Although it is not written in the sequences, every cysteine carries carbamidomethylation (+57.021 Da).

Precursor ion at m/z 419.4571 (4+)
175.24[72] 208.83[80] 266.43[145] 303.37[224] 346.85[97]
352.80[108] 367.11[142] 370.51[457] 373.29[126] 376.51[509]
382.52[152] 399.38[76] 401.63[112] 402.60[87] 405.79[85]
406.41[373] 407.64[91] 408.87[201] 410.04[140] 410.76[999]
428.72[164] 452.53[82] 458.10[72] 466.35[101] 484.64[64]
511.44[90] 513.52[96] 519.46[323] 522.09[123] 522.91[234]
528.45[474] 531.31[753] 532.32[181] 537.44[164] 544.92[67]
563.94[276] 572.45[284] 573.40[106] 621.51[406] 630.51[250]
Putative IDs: {"EKEAEDRQSADLQR": 0.95}
Elemental formula: C66H111N23O28
Monoisotopic mass: 1673.7969 Da
Cleavages seen: 7 of 13
Measured neutral mass: 1673.799 Da
Order not fixed by the main ion series: E1-A4, D6-S9
Peaks accounted for: 175.24: y1 | 208.83: y3++ | 303.37: y2 | 399.38: y3-NH3 | 458.10: b4 | 484.64: b8-H2O++ | 528.45: b9-H2O++ | 531.31: y4 | 532.32: y4 13C | 537.44: b9++ | 544.92: y9++ | 563.94: b10-H2O++ | 621.51: b11-H2O++ | 630.51: b11++

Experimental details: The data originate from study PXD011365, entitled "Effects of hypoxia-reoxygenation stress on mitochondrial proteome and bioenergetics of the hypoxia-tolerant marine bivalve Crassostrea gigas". Taxon: Magallana gigas. Recorded for this sample: material: gill mitochondria; extract: phosphoprotein-enriched mitochondrial proteins. Digestion protease: trypsin. Fragment masses are of low resolution, good to about 0.5 m/z.